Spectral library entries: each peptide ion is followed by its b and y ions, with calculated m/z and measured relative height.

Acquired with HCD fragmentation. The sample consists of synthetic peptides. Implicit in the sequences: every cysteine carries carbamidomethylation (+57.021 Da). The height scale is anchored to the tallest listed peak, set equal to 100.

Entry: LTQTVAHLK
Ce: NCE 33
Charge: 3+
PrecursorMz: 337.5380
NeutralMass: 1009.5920
ms2:
- [147.11, 44, "y1"]
- [199.13, 5, "y3^2"]
- [215.14, 13, "b2"]
- [234.65, 6, "y4^2"]
- [260.20, 53, "y2"]
- [284.18, 6, "y5^2"]
- [334.71, 3, "y6^2"]
- [397.26, 64, "y3"]
- [444.25, 2, "b4"]
- [468.29, 100, "y4"]
- [567.36, 41, "y5"]
- [668.41, 64, "y6"]
- [796.47, 2, "y7"]

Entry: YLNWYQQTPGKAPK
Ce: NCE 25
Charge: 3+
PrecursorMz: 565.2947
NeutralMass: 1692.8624
ms2:
- [147.11, 1, "y1"]
- [244.17, 6, "y2"]
- [277.15, 24, "b2"]
- [299.19, 5, "y6^2"]
- [315.20, 4, "y3"]
- [349.71, 1, "y7^2"]
- [391.20, 9, "b3"]
- [413.74, 1, "y8^2"]
- [443.30, 1, "y4"]
- [477.77, 3, "y9^2"]
- [500.32, 1, "y5"]
- [559.30, 24, "y10^2"]
- [577.28, 2, "b4"]
- [597.37, 20, "y6"]
- [652.34, 22, "y11^2"]
- [698.42, 5, "y7"]
- [709.36, 100, "y12^2"]
- [725.86, 1, "b12^2"]
- [740.34, 1, "b5"]
- [765.91, 15, "y13^2"]
- [826.48, 3, "y8"]
- [868.40, 1, "b6"]
- [954.54, 2, "y9"]
- [996.46, 1, "b7"]
- [1097.51, 1, "b8"]
- [1117.60, 3, "y10"]
- [1303.68, 1, "y11"]

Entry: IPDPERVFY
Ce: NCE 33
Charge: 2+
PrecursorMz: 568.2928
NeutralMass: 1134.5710
ms2:
- [182.08, 5, "y1"]
- [211.14, 3, "b2"]
- [326.17, 4, "b3"]
- [329.15, 2, "y2"]
- [404.22, 1, "b7^2"]
- [405.71, 19, "y6^2"]
- [463.22, 1, "y7^2"]
- [477.76, 1, "b8^2"]
- [511.75, 29, "y8^2"]
- [584.32, 3, "y4"]
- [708.37, 1, "b6"]
- [713.36, 3, "y5"]
- [807.44, 1, "b7"]
- [810.41, 100, "y6"]
- [925.44, 23, "y7"]
- [954.50, 1, "b8"]
- [1022.49, 17, "y8"]

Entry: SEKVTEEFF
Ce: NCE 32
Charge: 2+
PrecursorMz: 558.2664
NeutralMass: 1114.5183
ms2:
- [166.09, 100, "y1"]
- [217.08, 7, "b2"]
- [313.15, 37, "y2"]
- [337.67, 2, "b6^2"]
- [345.18, 6, "b3"]
- [402.19, 4, "b7^2"]
- [444.25, 17, "b4"]
- [545.29, 8, "b5"]
- [674.34, 15, "b6"]
- [803.38, 49, "b7"]
- [899.45, 10, "y7"]
- [950.45, 15, "b8"]